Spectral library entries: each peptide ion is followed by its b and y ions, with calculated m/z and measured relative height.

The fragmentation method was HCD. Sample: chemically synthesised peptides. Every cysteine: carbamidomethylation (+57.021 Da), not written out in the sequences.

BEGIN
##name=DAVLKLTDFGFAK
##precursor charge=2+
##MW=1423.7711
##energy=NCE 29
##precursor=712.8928
    Peak m/z    Abundance   annotation
     147.113           24           y1
     187.071           28           b2
     218.150            9           y2
     286.140          100           b3
     399.224           11           b4
     513.785           13         y9++
     569.308           48           y5
     570.327           43        y10++
     619.861           12        y11++
     640.403           12           b6
     684.335            8           y6
     785.383           42           y7
     856.477           34           b8
     898.467           82           y8
    1026.562           73           y9
    1139.646           38          y10
    1278.673            8          b12
END

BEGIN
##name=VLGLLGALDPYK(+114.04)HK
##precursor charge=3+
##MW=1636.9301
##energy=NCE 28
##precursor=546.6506
    Peak m/z    Abundance   annotation
     147.113            1           y1
     213.160           20           b2
     270.181           12           b3
     284.172            3           y2
     383.265            5           b4
     393.716           12         y5++
     451.230            3         y6++
     496.349            2           b5
     507.772            3         y7++
     526.310            2           y3
     543.291            4         y8++
     571.801           31         y9++
     624.408            1           b7
     628.343           36        y10++
     684.885            6        y11++
     689.373            2           y4
     713.396          100        y12++
     769.938           23        y13++
     786.426           31           y5
     901.453           15           y6
    1014.537            8           y7
    1085.574            3           y8
    1142.595           11           y9
    1255.679            1          y10
END

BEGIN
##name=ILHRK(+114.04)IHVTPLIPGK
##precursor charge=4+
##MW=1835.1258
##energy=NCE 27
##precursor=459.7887
    Peak m/z    Abundance   annotation
     147.113           14           y1
     151.097           14         y3++
     204.134           22           y2
     227.175            5           b2
     301.187           96           y3
     312.708           17         y6++
     364.234            2           b3
     371.233            3        b8+++
     404.916           14        b9+++
     414.271           15           y4
     437.267           14       b10+++
     506.812           16         b7++
     527.355            3           y5
     537.326            6       y13+++
     556.346           16         b8++
     575.021            6       y14+++
     606.870           35         b9++
     624.408           18           y6
     655.396           13        b10++
     711.938          100        b11++
     725.456            4           y7
     768.480            6        b12++
     875.557            3           b6
END